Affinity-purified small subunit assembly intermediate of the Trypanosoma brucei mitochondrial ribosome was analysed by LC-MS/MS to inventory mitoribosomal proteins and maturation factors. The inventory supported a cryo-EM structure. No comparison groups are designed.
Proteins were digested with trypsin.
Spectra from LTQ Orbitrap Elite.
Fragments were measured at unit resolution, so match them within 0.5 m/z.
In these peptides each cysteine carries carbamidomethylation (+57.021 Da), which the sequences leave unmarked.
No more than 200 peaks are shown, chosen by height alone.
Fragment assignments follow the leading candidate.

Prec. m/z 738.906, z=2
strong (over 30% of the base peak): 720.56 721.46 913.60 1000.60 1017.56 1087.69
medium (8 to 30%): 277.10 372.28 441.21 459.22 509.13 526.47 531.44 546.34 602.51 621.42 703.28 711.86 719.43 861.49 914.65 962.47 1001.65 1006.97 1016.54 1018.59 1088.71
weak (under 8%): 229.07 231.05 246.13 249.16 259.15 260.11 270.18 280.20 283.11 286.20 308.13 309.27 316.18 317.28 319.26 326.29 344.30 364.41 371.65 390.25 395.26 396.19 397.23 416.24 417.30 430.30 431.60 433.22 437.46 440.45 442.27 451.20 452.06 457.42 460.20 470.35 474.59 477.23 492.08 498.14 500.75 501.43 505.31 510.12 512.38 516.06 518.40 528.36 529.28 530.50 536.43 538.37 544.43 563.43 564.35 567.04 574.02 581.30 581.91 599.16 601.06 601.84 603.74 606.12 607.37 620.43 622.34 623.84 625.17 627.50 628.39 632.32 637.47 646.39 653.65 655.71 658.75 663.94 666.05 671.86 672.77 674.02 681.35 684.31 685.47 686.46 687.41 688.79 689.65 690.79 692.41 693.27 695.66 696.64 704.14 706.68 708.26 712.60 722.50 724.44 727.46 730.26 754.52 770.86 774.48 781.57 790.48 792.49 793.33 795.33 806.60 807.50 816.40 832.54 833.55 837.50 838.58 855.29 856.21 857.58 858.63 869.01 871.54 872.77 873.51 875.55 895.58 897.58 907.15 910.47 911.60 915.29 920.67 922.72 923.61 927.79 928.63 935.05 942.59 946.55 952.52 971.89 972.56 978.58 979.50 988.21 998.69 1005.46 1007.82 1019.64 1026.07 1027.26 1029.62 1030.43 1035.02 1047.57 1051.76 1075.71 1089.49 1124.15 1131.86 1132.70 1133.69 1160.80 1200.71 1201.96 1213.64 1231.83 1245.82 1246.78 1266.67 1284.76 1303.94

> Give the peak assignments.
- y2, 246.13
- y3, 317.28
- y4, 430.30
- y5, 531.44
- y6, 602.51
- y7, 703.28
- y9, 913.60
- y10, 1000.60
- y11, 1087.69
- y12, 1200.71
- b2, 277.10
- b3, 390.25
- b4, 477.23
- b5, 564.35
- b8, 875.55
- b9, 946.55
- b10, 1047.57
- b12, 1231.83
- y7-H2O, 685.47
- y9-H2O, 895.58
- b2-H2O, 259.15
- b3-H2O, 372.28
- b4-H2O, 459.22
- b5-H2O, 546.34
- a2, 249.16
- b4-H2O isotope, 460.20
- y7 isotope, 704.14
- y9 isotope, 914.65
- y10 isotope, 1001.65
- y11 isotope, 1088.71

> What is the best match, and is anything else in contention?
EFISSPLTATLAAR
Probability: 99%

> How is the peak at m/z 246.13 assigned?
m/z 246.13 is assigned as y2, that is, the last 2 residues (AR), charge 1+.

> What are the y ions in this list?
y2, y3, y4, y5, y6, y7, y9, y10, y11 and y12.

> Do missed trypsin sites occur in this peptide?
None were missed.

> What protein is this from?
Uncharacterized protein (25N14.155, Q586K2), residues 210 to 223.